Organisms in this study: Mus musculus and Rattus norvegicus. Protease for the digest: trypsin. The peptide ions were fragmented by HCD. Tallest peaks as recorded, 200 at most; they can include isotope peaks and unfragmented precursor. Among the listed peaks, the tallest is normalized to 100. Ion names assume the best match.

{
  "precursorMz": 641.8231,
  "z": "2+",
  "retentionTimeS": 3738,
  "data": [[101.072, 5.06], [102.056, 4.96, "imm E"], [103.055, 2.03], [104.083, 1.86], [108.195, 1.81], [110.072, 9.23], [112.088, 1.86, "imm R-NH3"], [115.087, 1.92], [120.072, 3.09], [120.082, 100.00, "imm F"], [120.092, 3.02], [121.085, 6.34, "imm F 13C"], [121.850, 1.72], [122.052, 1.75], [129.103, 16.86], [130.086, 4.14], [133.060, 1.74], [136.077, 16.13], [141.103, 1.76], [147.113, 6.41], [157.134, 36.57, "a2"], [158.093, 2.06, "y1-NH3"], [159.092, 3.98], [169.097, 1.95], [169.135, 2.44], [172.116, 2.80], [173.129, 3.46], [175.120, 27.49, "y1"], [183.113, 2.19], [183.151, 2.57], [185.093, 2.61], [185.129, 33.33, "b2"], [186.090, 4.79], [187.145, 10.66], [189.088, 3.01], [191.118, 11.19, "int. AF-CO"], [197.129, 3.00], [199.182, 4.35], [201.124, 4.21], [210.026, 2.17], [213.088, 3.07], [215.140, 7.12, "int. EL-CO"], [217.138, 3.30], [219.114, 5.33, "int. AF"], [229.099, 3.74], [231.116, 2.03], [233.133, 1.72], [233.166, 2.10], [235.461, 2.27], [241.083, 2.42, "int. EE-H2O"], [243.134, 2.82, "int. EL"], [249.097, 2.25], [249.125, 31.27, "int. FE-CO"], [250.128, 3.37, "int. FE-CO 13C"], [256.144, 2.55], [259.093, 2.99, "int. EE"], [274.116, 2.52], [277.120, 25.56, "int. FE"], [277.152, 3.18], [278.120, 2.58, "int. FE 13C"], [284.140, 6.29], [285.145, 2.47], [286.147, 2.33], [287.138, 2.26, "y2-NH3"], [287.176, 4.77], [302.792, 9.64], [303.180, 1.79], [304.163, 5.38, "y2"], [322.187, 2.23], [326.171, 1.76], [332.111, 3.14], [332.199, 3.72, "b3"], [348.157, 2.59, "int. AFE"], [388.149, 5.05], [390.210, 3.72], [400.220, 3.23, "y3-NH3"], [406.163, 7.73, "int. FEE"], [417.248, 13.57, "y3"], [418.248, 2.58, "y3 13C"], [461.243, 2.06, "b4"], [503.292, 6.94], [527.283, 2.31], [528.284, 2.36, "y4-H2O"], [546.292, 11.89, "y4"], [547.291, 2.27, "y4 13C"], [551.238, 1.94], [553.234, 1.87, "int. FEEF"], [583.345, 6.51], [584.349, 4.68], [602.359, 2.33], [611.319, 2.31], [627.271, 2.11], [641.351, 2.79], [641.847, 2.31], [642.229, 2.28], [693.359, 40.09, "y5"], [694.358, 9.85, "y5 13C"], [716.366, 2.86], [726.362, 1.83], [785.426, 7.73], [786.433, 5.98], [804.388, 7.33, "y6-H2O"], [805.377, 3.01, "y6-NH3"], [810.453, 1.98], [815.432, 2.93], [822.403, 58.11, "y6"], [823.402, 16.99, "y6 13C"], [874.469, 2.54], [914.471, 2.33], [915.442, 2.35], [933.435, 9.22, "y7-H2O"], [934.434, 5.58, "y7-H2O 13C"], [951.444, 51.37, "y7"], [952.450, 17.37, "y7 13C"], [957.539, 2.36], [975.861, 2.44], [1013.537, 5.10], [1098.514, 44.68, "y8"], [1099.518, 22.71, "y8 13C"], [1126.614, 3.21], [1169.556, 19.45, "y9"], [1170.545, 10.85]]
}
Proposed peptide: LAFEEFELER
Reliability: 0.99
Mods: none; Calculated mass: 1281.6241 Da; Error: +5.9 ppm; Share of listed intensity explained: 70%; Backbone bonds with an ion: 9 of 9; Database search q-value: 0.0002; Measured neutral mass: 1281.632 Da; Order not fixed by the main ion series: none